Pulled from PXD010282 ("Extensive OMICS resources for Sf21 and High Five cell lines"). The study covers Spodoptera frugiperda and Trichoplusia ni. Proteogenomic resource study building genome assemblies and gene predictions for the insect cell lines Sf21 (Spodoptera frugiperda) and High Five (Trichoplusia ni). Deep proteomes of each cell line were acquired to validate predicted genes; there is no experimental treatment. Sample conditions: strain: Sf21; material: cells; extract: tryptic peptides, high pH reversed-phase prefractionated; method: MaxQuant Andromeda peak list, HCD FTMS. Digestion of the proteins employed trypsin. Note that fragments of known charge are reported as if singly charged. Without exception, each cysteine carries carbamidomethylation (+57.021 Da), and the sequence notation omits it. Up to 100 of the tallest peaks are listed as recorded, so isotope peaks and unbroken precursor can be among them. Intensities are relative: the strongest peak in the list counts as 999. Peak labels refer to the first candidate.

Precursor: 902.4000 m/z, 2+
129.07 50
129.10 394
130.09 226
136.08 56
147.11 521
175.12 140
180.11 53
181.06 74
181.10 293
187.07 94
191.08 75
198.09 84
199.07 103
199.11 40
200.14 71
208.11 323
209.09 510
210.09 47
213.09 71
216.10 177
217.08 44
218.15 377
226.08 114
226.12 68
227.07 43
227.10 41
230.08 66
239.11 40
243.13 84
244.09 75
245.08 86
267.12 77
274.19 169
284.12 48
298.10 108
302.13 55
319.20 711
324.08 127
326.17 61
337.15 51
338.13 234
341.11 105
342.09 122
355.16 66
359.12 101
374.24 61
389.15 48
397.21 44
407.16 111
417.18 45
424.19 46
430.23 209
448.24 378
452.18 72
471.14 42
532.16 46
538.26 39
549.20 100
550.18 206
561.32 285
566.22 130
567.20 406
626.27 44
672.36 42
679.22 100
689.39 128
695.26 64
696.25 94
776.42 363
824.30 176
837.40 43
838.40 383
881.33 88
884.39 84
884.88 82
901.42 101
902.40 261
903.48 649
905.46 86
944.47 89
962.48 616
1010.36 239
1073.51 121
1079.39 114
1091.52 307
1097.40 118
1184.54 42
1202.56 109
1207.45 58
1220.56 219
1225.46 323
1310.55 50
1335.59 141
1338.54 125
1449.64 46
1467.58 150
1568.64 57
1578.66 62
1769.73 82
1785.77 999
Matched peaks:
- 147.11: y1
- 218.15: y2
- 319.20: y3
- 448.24: y4
- 561.32: y5
- 689.39: y6
- 776.42: y7
- 905.46: y8
- 962.48: y9
- 1091.52: y10
- 1220.56: y11
- 1335.59: y12
- 1449.64: y13
- 1578.66: y14
- 226.12: b2
- 355.16: b3
- 129.10: y1-H2O
- 130.09: y1-NH3
- 200.14: y2-H2O
- 430.23: y4-H2O
- 672.36: y6-NH3
- 944.47: y9-H2O
- 1073.51: y10-H2O
- 1202.56: y11-H2O
- 208.11: b2-H2O
- 209.09: b2-NH3
- 337.15: b3-H2O
- 338.13: b3-NH3
- 452.18: b4-NH3
- 566.22: b5-H2O
- 567.20: b5-NH3
- 695.26: b6-H2O
- 696.25: b6-NH3
- 824.30: b7-H2O
- 881.33: b8-H2O
- 1010.36: b9-H2O
- 1097.40: b10-H2O
- 1225.46: b11-H2O
- 1338.54: b12-H2O
- 1467.58: b13-H2O
- 1568.64: b14-H2O
- 902.40: p^2+
- 187.07: int EG
- 198.09: int SQ-H2O
- 199.07: int ES-H2O
- 199.11: int PE-CO
- 216.10: int SQ
- 217.08: int ES
- 226.08: int EN-H2O
- 227.07: int DE-H2O
- 227.10: int PE
- 230.08: int ND
- 243.13: int LE
- 244.09: int EN
- 245.08: int DE
- 284.12: int ETA-H2O
- 302.13: int ETA
- 341.11: int END-H2O
- 359.12: int END
- 210.09: b2-NH3 iso1
Ranking:
- QPENDEEGESQLETAK - firm, 99%
Modified residues: none; Calculated mass: 1802.7806 Da; Precursor error: +2.7 ppm; Share of listed intensity explained: 67%; Bond coverage: 14 of 15; Observed mass: 1802.785 Da